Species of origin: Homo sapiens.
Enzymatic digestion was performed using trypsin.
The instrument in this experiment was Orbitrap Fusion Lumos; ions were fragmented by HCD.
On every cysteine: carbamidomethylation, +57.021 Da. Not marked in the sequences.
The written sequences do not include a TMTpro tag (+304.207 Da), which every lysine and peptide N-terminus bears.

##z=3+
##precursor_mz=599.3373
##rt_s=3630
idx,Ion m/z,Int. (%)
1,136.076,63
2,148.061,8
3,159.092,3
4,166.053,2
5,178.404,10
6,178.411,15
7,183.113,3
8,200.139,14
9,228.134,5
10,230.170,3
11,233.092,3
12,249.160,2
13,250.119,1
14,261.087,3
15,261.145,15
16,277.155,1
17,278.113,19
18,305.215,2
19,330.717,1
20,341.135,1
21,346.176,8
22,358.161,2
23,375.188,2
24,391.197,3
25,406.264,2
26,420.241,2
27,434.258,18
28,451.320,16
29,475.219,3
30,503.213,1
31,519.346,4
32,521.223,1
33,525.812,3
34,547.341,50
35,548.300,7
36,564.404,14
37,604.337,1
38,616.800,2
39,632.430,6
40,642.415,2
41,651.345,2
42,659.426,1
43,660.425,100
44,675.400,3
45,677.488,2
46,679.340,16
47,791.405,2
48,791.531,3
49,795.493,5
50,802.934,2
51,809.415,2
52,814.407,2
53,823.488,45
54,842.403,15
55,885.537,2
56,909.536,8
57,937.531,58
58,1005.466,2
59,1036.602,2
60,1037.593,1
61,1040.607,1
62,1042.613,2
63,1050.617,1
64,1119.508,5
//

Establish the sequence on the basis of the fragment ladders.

Precursor at m/z 599.3373 and 3+, hence neutral mass 1794.990 Da.

y series (read from the C-terminus; start 19.018, water plus a proton):
y1 451.320: +432.302 = K(+304.21)
y2 564.404: +113.084 = L/I
y3 677.488: +113.084 = L/I
y4 791.531: +114.043 = N
Delta mass, final y ion to intact peptide (MH+): 1004.47 = residues not identified by this step

In the b series, reading runs from the N-terminus and begins at a proton (1.007):
b1 420.241: +419.234 = D with the terminal +304.21
b2 548.300: +128.059 = Q
b3 679.340: +131.040 = M
b4 842.403: +163.063 = Y
b5 1005.466: +163.063 = Y
b6 1119.508: +114.042 = N
How far from the last b ion to MH+ minus water? 658.48 = residues not identified by this step

The match is DQMYYNLLK (calculated mass 1794.984 Da). Telling L from I takes more than these masses.

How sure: secure, 99%
Peak annotations: 136.076 imm(Y), 451.320 y_1, 679.340 b_3, 842.403 b_4, 564.404 y_2, 548.300 b_2, 1119.508 b_6, 391.197 int YNL, 791.531 y_4, 1005.466 b_5, 305.215 cleaved tag, 814.407 a_4, 651.345 a_3, 677.488 y_3, 420.241 b_1